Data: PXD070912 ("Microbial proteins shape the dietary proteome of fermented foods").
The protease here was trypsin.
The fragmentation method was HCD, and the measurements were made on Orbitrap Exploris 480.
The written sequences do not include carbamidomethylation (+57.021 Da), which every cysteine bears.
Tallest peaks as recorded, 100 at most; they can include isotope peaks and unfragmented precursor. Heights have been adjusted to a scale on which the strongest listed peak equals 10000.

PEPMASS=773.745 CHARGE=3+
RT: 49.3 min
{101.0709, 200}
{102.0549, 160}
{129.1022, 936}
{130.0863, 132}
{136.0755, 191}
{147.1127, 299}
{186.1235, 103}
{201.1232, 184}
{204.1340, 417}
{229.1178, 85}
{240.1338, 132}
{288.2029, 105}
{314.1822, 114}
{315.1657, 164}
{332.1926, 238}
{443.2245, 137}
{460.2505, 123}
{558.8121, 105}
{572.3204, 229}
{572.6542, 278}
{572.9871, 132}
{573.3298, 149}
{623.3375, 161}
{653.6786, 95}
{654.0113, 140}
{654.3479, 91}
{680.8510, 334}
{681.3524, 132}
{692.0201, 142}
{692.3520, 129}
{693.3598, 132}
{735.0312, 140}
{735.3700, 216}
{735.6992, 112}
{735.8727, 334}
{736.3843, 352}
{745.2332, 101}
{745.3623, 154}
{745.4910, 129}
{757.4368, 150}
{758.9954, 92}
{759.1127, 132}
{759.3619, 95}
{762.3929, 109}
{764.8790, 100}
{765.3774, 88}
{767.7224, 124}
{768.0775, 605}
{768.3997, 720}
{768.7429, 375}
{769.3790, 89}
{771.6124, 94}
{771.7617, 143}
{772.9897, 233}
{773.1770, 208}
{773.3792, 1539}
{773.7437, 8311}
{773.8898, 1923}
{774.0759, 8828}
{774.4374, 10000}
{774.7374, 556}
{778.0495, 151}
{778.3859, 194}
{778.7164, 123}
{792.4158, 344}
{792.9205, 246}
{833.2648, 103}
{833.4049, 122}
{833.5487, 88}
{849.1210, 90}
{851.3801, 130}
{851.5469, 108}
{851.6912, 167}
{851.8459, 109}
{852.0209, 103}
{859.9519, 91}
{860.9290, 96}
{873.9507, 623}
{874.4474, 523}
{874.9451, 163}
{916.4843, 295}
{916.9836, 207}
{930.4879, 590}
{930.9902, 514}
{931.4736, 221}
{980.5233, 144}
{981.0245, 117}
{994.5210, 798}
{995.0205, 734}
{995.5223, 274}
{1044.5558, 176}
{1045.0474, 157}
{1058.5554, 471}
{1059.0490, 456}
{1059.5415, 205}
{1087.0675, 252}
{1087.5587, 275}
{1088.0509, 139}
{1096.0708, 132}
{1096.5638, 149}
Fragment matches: 147.1127: y1, 204.1340: y2, 332.1926: y3, 460.2505: y4, 735.8727: b13^2, 792.4158: b14^2, 873.9507: b15^2, 930.4879: b16^2, 994.5210: b17^2, 1058.5554: b18^2, 1087.0675: b19^2, 129.1022: y1-H2O, 130.0863: y1-NH3, 186.1235: y2-H2O, 314.1822: y3-H2O, 315.1657: y3-NH3, 443.2245: y4-NH3, 768.0775: p-NH3^3, 773.7437: p^3, 101.0709: Imm-Q, 102.0549: Imm-E, 136.0755: Imm-Y, 774.0759: p^3 13C, 792.9205: b14^2 13C, 874.4474: b15^2 13C, 874.9451: b15^2 13C2, 930.9902: b16^2 13C, 995.0205: b17^2 13C, 995.5223: b17^2 13C2, 1059.0490: b18^2 13C, 1059.5415: b18^2 13C2
Proposed peptide: ALRRPSYTNGPQEIYIQQGK [0.90]
Matched intensity: 53%; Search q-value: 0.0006; Observed mass: 2318.213 Da; Stretches of unproven order: A1-E13